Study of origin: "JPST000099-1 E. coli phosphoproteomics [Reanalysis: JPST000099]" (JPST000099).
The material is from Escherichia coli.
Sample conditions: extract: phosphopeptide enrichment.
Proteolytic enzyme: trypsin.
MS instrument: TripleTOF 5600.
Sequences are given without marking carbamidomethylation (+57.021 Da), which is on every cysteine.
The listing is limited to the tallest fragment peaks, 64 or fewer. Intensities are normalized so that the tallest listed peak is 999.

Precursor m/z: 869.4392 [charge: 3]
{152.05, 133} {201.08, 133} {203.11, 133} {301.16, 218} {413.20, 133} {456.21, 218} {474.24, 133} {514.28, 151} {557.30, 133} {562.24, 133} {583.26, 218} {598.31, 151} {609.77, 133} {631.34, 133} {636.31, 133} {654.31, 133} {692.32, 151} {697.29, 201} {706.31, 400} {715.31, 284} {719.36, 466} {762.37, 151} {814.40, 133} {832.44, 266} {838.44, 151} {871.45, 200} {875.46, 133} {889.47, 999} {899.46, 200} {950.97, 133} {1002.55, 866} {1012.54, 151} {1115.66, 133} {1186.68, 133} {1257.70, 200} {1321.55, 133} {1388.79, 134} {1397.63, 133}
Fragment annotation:
y7	719.36
y8 +L	832.44
y9 +G	889.47
y10 +I	1002.55
y12 +AI	1186.68
y13 +A	1257.70
y20++	950.97
b6	706.31
y9-H2O	871.45
Sequence: FMQEAVPEGTGAMAAIIGLDDASIAK
Certainty: very likely
Precursor mass error: +7.3 ppm; Intensity explained: 45%; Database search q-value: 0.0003; From protein: Malonyl CoA-acyl carrier protein transacylase (fabD, P0AAI9); Taxon: Escherichia coli; Observed mass: 2605.296 Da; Residues whose order the peaks leave open: F1-V6, P7-M13, A15-I16, D20-K26